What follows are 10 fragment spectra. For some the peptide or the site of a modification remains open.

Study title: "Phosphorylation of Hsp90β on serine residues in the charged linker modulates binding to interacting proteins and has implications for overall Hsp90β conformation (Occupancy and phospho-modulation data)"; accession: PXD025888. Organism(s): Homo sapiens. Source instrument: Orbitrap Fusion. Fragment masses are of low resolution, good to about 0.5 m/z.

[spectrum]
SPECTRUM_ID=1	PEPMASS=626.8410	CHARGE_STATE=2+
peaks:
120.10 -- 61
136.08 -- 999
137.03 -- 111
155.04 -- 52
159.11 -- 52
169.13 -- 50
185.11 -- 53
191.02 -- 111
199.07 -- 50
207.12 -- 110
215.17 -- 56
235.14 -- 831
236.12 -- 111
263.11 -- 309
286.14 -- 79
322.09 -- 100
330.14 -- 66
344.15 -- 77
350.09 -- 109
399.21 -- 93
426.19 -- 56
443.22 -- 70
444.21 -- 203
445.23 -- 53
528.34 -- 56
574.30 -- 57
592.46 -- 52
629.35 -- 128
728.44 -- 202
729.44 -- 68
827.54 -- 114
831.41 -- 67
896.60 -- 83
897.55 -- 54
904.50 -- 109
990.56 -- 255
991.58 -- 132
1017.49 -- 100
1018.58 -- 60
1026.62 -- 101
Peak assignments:
| m/z | ion |
|---|---|
| 155.04 | y1 |
| 286.14 | y2 |
| 399.21 | y3 |
| 528.34 | y4 |
| 629.35 | y5 |
| 728.44 | y6 |
| 827.54 | y7 |
| 990.56 | y8 |
| 263.11 | b2 |
| 426.19 | b3 |
| 235.14 | a2 |
| 729.44 | y6 isotope |
| 991.58 | y8 isotope |
Putative IDs:
* YVYVVTELMK(+8) (prob. 0.99)
Calculated mass: 1251.6664 Da

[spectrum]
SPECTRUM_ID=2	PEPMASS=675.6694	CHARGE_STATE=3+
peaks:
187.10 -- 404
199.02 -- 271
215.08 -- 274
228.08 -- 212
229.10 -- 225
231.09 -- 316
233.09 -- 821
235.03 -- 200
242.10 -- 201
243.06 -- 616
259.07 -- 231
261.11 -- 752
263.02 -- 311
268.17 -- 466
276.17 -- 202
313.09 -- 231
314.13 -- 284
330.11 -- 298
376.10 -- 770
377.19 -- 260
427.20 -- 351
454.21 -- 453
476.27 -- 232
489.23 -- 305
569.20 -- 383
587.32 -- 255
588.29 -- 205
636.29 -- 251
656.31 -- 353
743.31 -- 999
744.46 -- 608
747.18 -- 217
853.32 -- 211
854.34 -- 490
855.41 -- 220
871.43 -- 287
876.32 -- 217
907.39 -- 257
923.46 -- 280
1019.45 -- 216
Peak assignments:
| m/z | ion |
|---|---|
| 268.17 | y2 |
| 199.02 | y3^2 |
| 454.21 | y4 |
| 228.08 | y4^2 |
| 569.20 | y5 |
| 656.31 | y6 |
| 743.31 | y7 |
| 871.43 | y8 |
| 261.11 | b2 |
| 489.23 | b4 |
| 636.29 | b5 |
| 243.06 | b2-H2O |
| 233.09 | a2 |
| 744.46 | y7 isotope |
Putative IDs:
* LFLDFLEEFQSSDGEIK(+8) (prob. 0.99)
Calculated mass: 2023.9870 Da

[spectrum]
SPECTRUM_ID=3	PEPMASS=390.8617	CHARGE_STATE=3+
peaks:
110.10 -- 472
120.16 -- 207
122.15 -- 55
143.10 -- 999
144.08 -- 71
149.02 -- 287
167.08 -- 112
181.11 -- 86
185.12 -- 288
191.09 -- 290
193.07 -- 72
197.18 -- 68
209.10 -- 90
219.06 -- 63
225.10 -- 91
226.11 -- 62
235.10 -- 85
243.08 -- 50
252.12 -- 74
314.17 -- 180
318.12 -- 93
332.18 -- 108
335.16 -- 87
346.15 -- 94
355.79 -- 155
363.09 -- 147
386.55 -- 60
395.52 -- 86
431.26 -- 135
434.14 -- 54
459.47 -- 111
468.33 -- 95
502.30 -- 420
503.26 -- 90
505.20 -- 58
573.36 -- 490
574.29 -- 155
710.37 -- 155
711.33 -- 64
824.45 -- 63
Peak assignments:
| m/z | ion |
|---|---|
| 185.12 | y1 |
| 332.18 | y2 |
| 431.26 | y3 |
| 502.30 | y4 |
| 252.12 | y4^2 |
| 573.36 | y5 |
| 710.37 | y6 |
| 355.79 | y6^2 |
| 824.45 | y7 |
| 318.12 | y8^3 |
| 219.06 | b2 |
| 335.16 | b6^2 |
| 314.17 | y2-H2O |
| 191.09 | a2 |
| 167.08 | y1-H2O or y2^2 |
| 110.10 | immonium H |
| 120.16 | immonium F |
| 503.26 | y4 isotope |
| 574.29 | y5 isotope |
| 711.33 | y6 isotope |
Putative IDs:
* SMQNHAAVFR(+10) (prob. 0.99)
Calculated mass: 1169.5639 Da

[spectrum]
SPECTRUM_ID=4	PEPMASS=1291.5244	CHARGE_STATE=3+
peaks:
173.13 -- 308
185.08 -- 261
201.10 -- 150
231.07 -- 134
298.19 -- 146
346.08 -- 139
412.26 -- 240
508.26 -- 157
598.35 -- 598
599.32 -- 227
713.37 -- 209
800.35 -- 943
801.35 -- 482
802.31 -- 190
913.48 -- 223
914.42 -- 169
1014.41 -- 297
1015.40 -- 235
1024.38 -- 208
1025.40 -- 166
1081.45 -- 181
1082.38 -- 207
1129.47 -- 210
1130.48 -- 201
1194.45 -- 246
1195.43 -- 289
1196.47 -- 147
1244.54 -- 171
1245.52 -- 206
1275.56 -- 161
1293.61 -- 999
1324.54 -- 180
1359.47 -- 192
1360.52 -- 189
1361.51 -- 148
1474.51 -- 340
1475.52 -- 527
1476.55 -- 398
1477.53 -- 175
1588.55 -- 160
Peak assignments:
| m/z | ion |
|---|---|
| 185.08 | y1 |
| 298.19 | y2 |
| 412.26 | y3 |
| 598.35 | y4 |
| 713.37 | y5 |
| 800.35 | y6 |
| 913.48 | y7 |
| 1014.41 | y8 |
| 1129.47 | y9 |
| 1244.54 | y10 |
| 1359.47 | y11 |
| 1474.51 | y12 |
| 1275.56 | y21^2 |
| 201.10 | b2 |
| 1024.38 | b9 |
| 1081.45 | b10 |
| 1194.45 | b11 |
| 173.13 | a2 |
| 599.32 | y4 isotope |
| 801.35 | y6 isotope |
| 1015.40 | y8 isotope |
| 1025.40 | b9 isotope |
| 1360.52 | y11 isotope |
Putative IDs:
* TVAQQHDEDGIEEEDDDDDEIDDDDTISDWNLR(+10) (prob. 0.99)
Calculated mass: 3871.5452 Da

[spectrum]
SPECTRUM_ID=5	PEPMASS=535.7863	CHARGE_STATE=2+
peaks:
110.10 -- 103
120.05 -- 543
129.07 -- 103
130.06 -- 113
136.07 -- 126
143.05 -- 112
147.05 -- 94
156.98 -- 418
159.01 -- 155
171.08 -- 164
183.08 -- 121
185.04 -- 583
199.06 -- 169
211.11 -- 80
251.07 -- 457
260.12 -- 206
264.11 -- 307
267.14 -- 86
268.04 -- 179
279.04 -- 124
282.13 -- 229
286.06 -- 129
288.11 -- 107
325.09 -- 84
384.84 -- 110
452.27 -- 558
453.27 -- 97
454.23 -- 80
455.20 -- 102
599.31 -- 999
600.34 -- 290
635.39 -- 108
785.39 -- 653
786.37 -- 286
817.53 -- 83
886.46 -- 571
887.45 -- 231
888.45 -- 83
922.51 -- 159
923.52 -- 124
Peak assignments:
| m/z | ion |
|---|---|
| 282.13 | y2 |
| 452.27 | y4 |
| 599.31 | y5 |
| 785.39 | y6 |
| 886.46 | y7 |
| 286.06 | b3 |
| 264.11 | y2-H2O |
| 268.04 | b3-H2O |
| 156.98 | a2 |
| 185.04 | y1 or b2 |
| 120.05 | immonium F |
| 159.01 | immonium W |
| 453.27 | y4 isotope |
| 600.34 | y5 isotope |
| 786.37 | y6 isotope |
| 887.45 | y7 isotope |
Putative IDs:
* SPTWFGIPR(+10) (prob. 0.99)
Calculated mass: 1069.5584 Da

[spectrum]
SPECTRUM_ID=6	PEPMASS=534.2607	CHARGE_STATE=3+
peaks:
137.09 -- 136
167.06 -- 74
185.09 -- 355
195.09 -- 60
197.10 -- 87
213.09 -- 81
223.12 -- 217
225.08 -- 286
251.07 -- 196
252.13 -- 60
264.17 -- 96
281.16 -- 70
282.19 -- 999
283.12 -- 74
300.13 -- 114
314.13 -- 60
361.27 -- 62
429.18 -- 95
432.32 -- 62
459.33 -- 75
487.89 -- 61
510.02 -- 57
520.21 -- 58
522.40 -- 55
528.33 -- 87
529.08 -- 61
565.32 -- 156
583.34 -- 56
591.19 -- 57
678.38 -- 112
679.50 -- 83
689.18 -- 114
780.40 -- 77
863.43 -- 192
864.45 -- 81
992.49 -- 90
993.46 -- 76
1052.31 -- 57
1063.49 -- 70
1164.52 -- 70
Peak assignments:
| m/z | ion |
|---|---|
| 185.09 | y1 |
| 300.13 | y2 |
| 429.18 | y3 |
| 565.32 | y4 |
| 678.38 | y5 |
| 863.43 | y7 |
| 432.32 | y7^2 |
| 992.49 | y8 |
| 1063.49 | y9 |
| 1164.52 | y10 |
| 689.18 | y12^2 |
| 225.08 | b2 |
| 167.06 | y1-H2O |
| 282.19 | y2-H2O |
| 520.21 | b5-H2O |
| 591.19 | b6-H2O |
| 197.10 | a2 |
| 528.33 | precursor-H2O^3 |
| 864.45 | y7 isotope |
Putative IDs:
* HSPDTAEGQLK(+8)EDR(+10) (prob. 0.99)
Calculated mass: 1599.7608 Da

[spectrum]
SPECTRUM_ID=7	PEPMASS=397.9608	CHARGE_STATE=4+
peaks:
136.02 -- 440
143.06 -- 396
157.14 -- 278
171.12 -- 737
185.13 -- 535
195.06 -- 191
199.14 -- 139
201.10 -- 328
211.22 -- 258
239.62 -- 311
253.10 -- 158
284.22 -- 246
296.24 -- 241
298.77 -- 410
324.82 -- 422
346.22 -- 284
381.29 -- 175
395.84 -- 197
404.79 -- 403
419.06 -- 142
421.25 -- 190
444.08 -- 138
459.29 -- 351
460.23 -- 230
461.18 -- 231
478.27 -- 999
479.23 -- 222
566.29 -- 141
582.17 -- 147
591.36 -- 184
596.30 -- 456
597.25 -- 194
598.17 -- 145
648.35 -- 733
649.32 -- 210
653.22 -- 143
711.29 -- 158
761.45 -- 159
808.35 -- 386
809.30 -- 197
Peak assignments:
| m/z | ion |
|---|---|
| 185.13 | y1 |
| 284.22 | y2 |
| 421.25 | y3 |
| 211.22 | y3^2 |
| 478.27 | y4 |
| 239.62 | y4^2 |
| 591.36 | y5 |
| 296.24 | y5^2 |
| 648.35 | y6 |
| 324.82 | y6^2 |
| 761.45 | y7 |
| 381.29 | y7^2 |
| 653.22 | b12^2 |
| 461.18 | y4-NH3 |
| 711.29 | b6-H2O |
| 136.02 | immonium Y |
| 479.23 | y4 isotope |
| 649.32 | y6 isotope |
Putative IDs:
* NQDHYAVLGLGHVR(+10) (prob. 0.99)
Calculated mass: 1587.8145 Da

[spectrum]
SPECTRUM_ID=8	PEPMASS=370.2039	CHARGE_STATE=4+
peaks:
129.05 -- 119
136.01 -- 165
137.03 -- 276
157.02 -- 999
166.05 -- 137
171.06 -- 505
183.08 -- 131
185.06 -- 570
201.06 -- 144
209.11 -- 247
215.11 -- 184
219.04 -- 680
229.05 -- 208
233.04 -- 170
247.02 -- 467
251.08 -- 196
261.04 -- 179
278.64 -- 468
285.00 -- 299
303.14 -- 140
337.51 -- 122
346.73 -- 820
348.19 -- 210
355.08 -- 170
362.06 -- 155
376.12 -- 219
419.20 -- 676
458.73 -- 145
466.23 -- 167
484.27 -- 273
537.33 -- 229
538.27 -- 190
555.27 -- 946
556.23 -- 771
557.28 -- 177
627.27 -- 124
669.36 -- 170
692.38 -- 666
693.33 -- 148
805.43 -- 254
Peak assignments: nothing assigned
Putative IDs: unidentified

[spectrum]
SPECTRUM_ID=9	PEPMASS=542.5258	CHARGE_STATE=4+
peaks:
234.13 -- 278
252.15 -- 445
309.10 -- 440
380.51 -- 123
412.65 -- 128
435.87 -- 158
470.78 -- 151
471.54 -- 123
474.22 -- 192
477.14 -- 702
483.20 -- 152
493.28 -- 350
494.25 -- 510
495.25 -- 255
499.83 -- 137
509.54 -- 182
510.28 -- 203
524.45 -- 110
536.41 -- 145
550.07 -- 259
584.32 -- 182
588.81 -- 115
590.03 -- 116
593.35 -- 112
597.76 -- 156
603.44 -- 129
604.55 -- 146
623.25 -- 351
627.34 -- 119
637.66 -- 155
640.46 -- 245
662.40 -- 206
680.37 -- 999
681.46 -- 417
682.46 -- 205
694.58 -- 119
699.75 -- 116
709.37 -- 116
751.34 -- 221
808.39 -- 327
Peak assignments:
| m/z | ion |
|---|---|
| 309.10 | y3 |
| 494.25 | y5 |
| 623.25 | y6 |
| 751.34 | y8 |
| 808.39 | y9 |
| 493.28 | b10^2 |
| 550.07 | b11^2 |
| 593.35 | b12^2 |
| 584.32 | b12-H2O^2 |
| 234.13 | b2-H2O or y2-H2O |
| 252.15 | y2 or b2 |
| 680.37 | y7 or b14^2 |
Putative IDs:
* K(+8)DPSK(+8)NQGGGLSSSGAGEGQGPK(+8) (prob. 0.99)
Calculated mass: 2166.0727 Da

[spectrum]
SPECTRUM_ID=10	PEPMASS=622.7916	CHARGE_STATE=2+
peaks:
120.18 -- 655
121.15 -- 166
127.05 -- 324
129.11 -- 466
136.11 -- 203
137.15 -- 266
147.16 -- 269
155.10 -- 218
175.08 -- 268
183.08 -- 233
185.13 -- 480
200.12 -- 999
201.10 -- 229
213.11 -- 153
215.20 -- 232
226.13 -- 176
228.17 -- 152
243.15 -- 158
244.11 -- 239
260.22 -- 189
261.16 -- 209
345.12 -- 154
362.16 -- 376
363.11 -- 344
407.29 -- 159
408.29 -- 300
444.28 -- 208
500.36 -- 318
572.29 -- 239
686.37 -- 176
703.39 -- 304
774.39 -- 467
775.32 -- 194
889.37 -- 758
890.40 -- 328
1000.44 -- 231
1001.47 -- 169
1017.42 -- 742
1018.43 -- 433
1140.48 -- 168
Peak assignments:
| m/z | ion |
|---|---|
| 185.13 | y1 |
| 345.12 | y2 |
| 444.28 | y3 |
| 572.29 | y4 |
| 703.39 | y5 |
| 774.39 | y6 |
| 889.37 | y7 |
| 1017.42 | y8 |
| 228.17 | b2 |
| 686.37 | y5-NH3 |
| 1000.44 | y8-NH3 |
| 200.12 | a2 |
| 775.32 | y6 isotope |
| 890.40 | y7 isotope |
| 1001.47 | y8-NH3 isotope |
| 1018.43 | y8 isotope |
Putative IDs:
* NLQDAMQVC(cam)R(+10) (prob. 0.99)
Calculated mass: 1243.5677 Da